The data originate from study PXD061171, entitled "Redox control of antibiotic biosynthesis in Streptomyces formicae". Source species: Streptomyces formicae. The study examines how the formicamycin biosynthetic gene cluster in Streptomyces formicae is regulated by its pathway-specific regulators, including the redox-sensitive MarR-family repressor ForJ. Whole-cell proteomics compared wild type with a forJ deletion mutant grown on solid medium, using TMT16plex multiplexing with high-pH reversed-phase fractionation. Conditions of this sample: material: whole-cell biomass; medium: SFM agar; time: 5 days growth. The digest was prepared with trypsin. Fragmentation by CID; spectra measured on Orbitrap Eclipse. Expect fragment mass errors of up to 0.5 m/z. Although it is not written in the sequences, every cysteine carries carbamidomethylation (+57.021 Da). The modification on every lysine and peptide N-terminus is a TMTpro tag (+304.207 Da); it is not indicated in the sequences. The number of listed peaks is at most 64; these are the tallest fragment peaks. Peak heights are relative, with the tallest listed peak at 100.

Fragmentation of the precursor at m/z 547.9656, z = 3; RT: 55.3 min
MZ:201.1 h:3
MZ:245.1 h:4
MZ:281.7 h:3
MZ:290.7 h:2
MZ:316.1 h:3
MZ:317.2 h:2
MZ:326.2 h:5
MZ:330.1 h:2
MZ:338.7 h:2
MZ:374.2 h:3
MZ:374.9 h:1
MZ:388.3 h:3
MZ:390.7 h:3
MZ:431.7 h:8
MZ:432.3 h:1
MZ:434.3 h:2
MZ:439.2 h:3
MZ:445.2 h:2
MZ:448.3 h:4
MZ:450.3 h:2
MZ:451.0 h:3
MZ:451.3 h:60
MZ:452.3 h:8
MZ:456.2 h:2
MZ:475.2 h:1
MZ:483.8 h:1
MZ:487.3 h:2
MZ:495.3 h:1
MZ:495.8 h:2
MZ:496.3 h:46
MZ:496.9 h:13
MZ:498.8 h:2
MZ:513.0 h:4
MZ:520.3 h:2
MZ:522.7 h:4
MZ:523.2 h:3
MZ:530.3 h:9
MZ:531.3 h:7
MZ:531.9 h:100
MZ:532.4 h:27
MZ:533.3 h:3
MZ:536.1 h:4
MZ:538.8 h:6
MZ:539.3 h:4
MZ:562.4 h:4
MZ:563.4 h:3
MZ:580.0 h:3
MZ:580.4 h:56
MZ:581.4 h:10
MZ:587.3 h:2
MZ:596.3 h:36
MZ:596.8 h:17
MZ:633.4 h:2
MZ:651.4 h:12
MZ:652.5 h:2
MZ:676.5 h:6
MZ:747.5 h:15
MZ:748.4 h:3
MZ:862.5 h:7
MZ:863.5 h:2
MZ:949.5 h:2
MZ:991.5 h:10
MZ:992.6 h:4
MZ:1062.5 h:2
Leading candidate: EELADEAEK
Probability correct: 99%
PTMs: only the fixed ones
Formula: C58[13C]14H118N12[15N]4O26
Calculated mass: 1640.8754 Da
Share of listed intensity explained: 73%
From protein: ATPase involved in DNA repair (KY5_1296, A0A291Q4B5)
Location: 281-289
Organism: Streptomyces formicae
Observed mass: 1640.875 Da
Order not fixed by the main ion series: E1-L3
Peak identities:
MZ:201.1 h:3 ann:?
MZ:245.1 h:4 ann:?
MZ:281.7 h:3 ann:?
MZ:290.7 h:2 ann:y2^2+
MZ:316.1 h:3 ann:?
MZ:317.2 h:2 ann:?
MZ:326.2 h:5 ann:y3^2+
MZ:330.1 h:2 ann:?
MZ:338.7 h:2 ann:?
MZ:374.2 h:3 ann:b4^2+
MZ:374.9 h:1 ann:?
MZ:388.3 h:3 ann:?
MZ:390.7 h:3 ann:y4^2+
MZ:431.7 h:8 ann:b5^2+
MZ:432.3 h:1 ann:?
MZ:434.3 h:2 ann:?
MZ:439.2 h:3 ann:?
MZ:445.2 h:2 ann:?
MZ:448.3 h:4 ann:y5^2+
MZ:450.3 h:2 ann:?
MZ:451.0 h:3 ann:?
MZ:451.3 h:60 ann:y1
MZ:452.3 h:8 ann:y1 isotope
MZ:456.2 h:2 ann:?
MZ:475.2 h:1 ann:?
MZ:483.8 h:1 ann:?
MZ:487.3 h:2 ann:?
MZ:495.3 h:1 ann:?
MZ:495.8 h:2 ann:?
MZ:496.3 h:46 ann:b6^2+
MZ:496.9 h:13 ann:?
MZ:498.8 h:2 ann:?
MZ:513.0 h:4 ann:?
MZ:520.3 h:2 ann:?
MZ:522.7 h:4 ann:?
MZ:523.2 h:3 ann:?
MZ:530.3 h:9 ann:?
MZ:531.3 h:7 ann:?
MZ:531.9 h:100 ann:b7^2+
MZ:532.4 h:27 ann:?
MZ:533.3 h:3 ann:?
MZ:536.1 h:4 ann:?
MZ:538.8 h:6 ann:?
MZ:539.3 h:4 ann:?
MZ:562.4 h:4 ann:y2-H2O
MZ:563.4 h:3 ann:?
MZ:580.0 h:3 ann:?
MZ:580.4 h:56 ann:y2
MZ:581.4 h:10 ann:y2 isotope
MZ:587.3 h:2 ann:b8-H2O^2+
MZ:596.3 h:36 ann:b8^2+
MZ:596.8 h:17 ann:?
MZ:633.4 h:2 ann:y3-H2O
MZ:651.4 h:12 ann:y3
MZ:652.5 h:2 ann:y3 isotope
MZ:676.5 h:6 ann:b3
MZ:747.5 h:15 ann:b4
MZ:748.4 h:3 ann:b4 isotope
MZ:862.5 h:7 ann:b5
MZ:863.5 h:2 ann:b5 isotope
MZ:949.5 h:2 ann:?
MZ:991.5 h:10 ann:b6
MZ:992.6 h:4 ann:b6 isotope
MZ:1062.5 h:2 ann:b7